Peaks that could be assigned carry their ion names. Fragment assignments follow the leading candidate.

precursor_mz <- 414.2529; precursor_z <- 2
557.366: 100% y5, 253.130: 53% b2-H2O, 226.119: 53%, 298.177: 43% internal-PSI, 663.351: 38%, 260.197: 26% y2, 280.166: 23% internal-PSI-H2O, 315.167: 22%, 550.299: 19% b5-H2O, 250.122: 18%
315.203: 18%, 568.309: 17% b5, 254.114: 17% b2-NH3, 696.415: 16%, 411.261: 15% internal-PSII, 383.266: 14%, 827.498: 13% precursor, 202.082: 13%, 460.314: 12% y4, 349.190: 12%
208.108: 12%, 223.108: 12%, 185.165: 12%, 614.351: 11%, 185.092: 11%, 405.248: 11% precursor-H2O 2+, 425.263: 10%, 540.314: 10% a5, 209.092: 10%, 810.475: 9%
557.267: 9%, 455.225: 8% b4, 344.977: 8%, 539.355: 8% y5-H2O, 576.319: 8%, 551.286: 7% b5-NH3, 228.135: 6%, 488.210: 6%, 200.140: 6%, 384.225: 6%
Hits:
- [Formyl]-NKPSIIK (90%)
PTMs: formylation on the N-terminus | Chemical formula: C37H66N10O11 | Monoisotopic mass: 826.4913 Da | Error: -0.0 ppm | Intensity explained: 53% | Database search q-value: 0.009 | Protein: ARF guanine-nucleotide exchange factor 2 (GEA2, P39993) | Position in protein: 453-459 | Observed mass: 826.491 Da | Order not fixed by the main ion series: N1-K2, I6-K7

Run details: The analysed material came from Saccharomyces cerevisiae. Sample conditions: material: affinity pull-down eluate. Protease for the digest: trypsin. Recorded on Orbitrap Fusion Lumos. Fragment m/z values are singly charged equivalents where a charge could be assigned, and as recorded otherwise.